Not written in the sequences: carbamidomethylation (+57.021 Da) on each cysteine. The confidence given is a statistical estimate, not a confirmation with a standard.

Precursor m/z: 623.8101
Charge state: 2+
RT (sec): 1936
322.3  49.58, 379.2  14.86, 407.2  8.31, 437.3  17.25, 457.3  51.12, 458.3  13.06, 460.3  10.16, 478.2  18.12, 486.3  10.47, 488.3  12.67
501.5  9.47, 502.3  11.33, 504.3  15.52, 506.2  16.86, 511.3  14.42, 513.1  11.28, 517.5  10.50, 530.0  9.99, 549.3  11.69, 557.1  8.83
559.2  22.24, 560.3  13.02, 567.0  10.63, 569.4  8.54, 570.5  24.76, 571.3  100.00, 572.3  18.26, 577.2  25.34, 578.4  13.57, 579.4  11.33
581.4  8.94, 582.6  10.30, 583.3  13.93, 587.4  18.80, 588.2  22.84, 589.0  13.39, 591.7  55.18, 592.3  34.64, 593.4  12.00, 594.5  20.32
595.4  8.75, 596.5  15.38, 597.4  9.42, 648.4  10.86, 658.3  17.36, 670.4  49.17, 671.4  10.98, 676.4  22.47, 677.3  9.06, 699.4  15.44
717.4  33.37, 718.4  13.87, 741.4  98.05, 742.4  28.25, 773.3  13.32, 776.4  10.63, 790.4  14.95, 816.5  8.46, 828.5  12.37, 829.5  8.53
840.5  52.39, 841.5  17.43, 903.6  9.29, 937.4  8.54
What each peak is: 457.3 -> y4; 571.3 -> y5 +N; 670.4 -> y6 +V; 741.4 -> y7 +A; 840.5 -> y8 +V; 407.2 -> b4; 506.2 -> b5 +V; 577.2 -> b6 +A; 676.4 -> b7 +V; 790.4 -> b8 +N; 488.3 -> b5-H2O; 658.3 -> b7-H2O; 773.3 -> b8-NH3; 478.2 -> a5; 458.3 -> y4 M+1; 572.3 -> y5 M+1; 671.4 -> y6 M+1; 677.3 -> b7 M+1; 742.4 -> y7 M+1; 841.5 -> y8 M+1
Best candidate: GEGYVAVNPQGR
Estimated confidence: firm
Other contenders: nothing close
Error: -3.6 ppm
Intensity explained: 47%
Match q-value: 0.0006
Protein match: Maleylacetoacetate isomerase (hmgC, Q88E49)
Protein positions: 40-51
Organism: Pseudomonas putida
Residues whose order the peaks leave open: G1-Y4, P9-R12

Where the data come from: Source species: Pseudomonas putida KT2440. Protease for the digest: trypsin. Mass spectrometer: LTQ Orbitrap Velos. Fragmentation method: CID. Expect fragment mass errors of up to 0.5 m/z.